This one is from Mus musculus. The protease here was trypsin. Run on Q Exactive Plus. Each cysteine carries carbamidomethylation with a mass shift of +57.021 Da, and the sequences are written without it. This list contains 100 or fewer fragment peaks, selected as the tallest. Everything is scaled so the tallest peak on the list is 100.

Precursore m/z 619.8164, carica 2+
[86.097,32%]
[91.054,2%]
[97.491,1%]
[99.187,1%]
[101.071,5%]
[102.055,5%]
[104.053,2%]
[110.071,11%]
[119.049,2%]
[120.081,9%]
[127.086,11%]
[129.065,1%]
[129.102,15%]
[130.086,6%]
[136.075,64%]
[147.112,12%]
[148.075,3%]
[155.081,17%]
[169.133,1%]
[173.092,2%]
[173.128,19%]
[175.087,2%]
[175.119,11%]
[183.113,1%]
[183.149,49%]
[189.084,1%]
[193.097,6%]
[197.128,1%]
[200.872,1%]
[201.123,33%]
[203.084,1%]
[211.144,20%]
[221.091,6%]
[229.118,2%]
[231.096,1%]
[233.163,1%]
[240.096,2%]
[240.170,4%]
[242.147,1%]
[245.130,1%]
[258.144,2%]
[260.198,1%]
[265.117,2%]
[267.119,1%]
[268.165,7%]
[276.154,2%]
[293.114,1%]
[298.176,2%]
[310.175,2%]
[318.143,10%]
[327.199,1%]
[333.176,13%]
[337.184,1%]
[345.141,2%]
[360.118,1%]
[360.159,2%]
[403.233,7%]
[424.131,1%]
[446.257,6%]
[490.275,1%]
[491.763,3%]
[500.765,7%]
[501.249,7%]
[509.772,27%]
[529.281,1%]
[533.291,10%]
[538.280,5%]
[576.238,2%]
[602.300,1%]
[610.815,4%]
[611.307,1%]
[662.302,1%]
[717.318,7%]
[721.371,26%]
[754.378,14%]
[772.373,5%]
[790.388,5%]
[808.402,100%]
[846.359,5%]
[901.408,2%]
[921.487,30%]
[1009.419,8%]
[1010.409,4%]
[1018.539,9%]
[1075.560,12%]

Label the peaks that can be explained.
808.402 [y8], 136.075 [imm(Y)], 183.149 [int(PL-CO)], 201.123 [int(LS)], 86.097 [imm(L/I)], 921.487 [y9], 509.772 [y10 2+], 721.371 [y7], 211.144 [int(PL)], 173.128 [int(LS-CO)], 155.081 [int(GP)], 129.102 [y1-H2O], 333.176 [y3], 147.112 [y1], 1075.560 [y11], 127.086 [int(GP-CO)], 318.143 [b3], 533.291 [y5], 1018.539 [y10], 268.165 [int(GPL)], 500.765 [y10-H2O 2+], 130.086 [y1-NH3], 221.091 [b2], 193.097 [a2], 446.257 [y4], 538.280 [y11 2+], 102.055 [imm(E)], 790.388 [y8-H2O], 610.815 [precursor-H2O 2+], 258.144 [y2-H2O], 298.176 [int(PLS)], 276.154 [y2], 183.113 [int(LS-H2O)], 203.084 [b2-H2O], 529.281 [y11-H2O 2+], 611.307 [precursor-NH3 2+]

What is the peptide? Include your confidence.
YGPLSTSSLGEK (99%)